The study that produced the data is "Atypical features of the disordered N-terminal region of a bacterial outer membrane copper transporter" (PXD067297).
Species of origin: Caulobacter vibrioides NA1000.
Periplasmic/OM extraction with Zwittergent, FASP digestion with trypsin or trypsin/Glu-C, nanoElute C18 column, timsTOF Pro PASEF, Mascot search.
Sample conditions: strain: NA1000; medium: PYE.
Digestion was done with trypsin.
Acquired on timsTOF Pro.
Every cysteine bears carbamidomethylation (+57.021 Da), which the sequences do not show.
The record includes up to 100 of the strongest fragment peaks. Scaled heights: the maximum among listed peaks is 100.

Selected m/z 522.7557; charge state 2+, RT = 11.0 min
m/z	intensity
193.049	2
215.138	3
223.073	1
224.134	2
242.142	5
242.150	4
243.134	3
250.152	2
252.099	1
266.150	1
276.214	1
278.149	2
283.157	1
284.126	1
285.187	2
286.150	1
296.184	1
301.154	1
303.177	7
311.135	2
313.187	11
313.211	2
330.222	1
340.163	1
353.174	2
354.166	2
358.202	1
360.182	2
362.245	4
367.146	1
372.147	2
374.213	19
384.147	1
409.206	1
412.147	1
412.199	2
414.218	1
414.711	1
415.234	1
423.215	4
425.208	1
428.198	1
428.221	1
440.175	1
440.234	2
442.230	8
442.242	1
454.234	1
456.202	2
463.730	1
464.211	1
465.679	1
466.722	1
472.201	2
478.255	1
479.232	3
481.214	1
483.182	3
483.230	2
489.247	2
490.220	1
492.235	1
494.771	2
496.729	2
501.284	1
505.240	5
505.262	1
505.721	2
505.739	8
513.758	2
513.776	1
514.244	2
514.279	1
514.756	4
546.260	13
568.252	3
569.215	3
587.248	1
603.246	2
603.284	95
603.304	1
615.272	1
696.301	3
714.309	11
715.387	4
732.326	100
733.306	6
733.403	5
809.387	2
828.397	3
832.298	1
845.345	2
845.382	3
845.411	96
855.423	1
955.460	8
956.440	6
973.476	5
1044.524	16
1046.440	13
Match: AQLEGGDAAGR
Confidence: almost certain
Modified residues: none; Elemental formula: C41H69N15O17; Calculated monoisotopic mass: 1043.4996 Da; Explained intensity: 69%; Cleavages seen: 8 of 10; Protein's organism: Caulobacter vibrioides; Neutral mass: 1043.497 Da; Order not fixed by the main ion series: A9-R11
Annotation:
* 732.33 = y8
* 845.41 = y9
* 603.28 = y7
* 374.21 = y4
* 546.26 = y6
* 714.31 = y8-H2O
* 313.19 = b3
* 442.23 = b4
* 955.46 = y10-H2O
* 303.18 = y3
* 956.44 = y10-NH3
* 973.48 = y10
* 423.22 = y9 2+
* 242.15 = internal-QL
* 243.13 = internal-LE
* 215.14 = internal-LE-CO
* 514.24 = precursor-NH3 2+
* 489.25 = y5
* 513.76 = precursor-H2O 2+
* 425.21 = b4-NH3
* 286.15 = y3-NH3